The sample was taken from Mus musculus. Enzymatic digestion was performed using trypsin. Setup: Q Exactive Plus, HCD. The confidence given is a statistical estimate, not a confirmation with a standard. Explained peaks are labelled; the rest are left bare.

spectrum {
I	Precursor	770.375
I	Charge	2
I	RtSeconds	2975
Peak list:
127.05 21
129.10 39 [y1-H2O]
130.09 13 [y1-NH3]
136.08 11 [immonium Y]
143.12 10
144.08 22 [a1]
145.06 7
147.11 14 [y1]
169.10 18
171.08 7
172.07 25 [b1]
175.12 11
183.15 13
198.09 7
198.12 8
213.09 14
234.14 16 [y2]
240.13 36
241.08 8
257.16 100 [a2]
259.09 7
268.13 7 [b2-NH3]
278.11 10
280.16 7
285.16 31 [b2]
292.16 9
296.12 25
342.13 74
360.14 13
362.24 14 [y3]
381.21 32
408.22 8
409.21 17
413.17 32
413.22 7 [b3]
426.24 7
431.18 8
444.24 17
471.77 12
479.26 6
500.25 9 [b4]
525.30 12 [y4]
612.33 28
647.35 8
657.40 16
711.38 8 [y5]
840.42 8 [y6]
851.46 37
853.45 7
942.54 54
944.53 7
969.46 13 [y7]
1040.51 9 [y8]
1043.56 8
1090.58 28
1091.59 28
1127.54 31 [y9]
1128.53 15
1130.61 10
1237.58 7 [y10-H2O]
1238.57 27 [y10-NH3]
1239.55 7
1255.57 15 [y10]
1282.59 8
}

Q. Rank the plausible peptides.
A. [Carbamidomethyl]-NLQSAEEWYKSK [probable, 85%]

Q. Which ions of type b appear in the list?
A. b1, b2, b3 and b4.

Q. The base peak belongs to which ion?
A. The annotation at m/z 257.16 is a2, which stands for the first 2 residues (NL), charge 1+, minus CO.

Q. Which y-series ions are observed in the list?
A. y1, y2, y3, y4, y5, y6, y7, y8, y9 and y10.

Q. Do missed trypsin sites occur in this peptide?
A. The enzyme failed to cut after K10, giving a count of 1.